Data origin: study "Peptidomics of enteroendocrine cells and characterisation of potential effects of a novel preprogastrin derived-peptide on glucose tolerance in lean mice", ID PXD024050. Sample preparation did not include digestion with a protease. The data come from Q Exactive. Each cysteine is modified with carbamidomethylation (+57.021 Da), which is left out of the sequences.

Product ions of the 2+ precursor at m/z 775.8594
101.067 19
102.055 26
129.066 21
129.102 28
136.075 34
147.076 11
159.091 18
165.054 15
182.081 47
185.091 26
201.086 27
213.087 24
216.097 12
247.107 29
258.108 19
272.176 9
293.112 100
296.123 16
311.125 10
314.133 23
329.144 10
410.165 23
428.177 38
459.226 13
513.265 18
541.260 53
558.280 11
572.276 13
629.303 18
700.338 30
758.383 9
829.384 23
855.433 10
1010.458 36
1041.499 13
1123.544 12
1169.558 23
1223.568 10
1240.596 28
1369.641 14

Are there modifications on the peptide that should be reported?
No.

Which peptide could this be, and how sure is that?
{"DPTNIKWGEAGAEY": "secure, 99%"}

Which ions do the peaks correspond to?
293.112 (y2-H2O), 541.260 (b5), 182.081 (y1), 428.177 (b4), 1010.458 (y9), 136.075 (imm. Y), 1240.596 (b12), 201.086 (EA internal), 102.055 (imm. E), 185.091 (a2), 213.087 (b2), 314.133 (b3), 410.165 (b4-H2O), 1169.558 (b11), 129.066 (AG internal), 258.108 (GEA internal), 159.091 (imm. W), 513.265 (a5), 296.123 (b3-H2O), 1369.641 (b13), 1041.499 (b9), 216.097 (TN internal), 1123.544 (y10), 855.433 (b7), 329.144 (EAGA internal), 1223.568 (b12-NH3), 311.125 (y2)

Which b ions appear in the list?
b2, b3, b4, b5, b7, b9, b11, b12 and b13.

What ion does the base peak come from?
At m/z 293.112 the ion is y2-H2O, which denotes the last 2 residues (EY), charge 1+ after loss of water.

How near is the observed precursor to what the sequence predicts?
Compared with the calculated m/z (775.8597), the error amounts to -0.4 ppm.

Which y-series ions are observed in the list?
y1, y2, y9 and y10.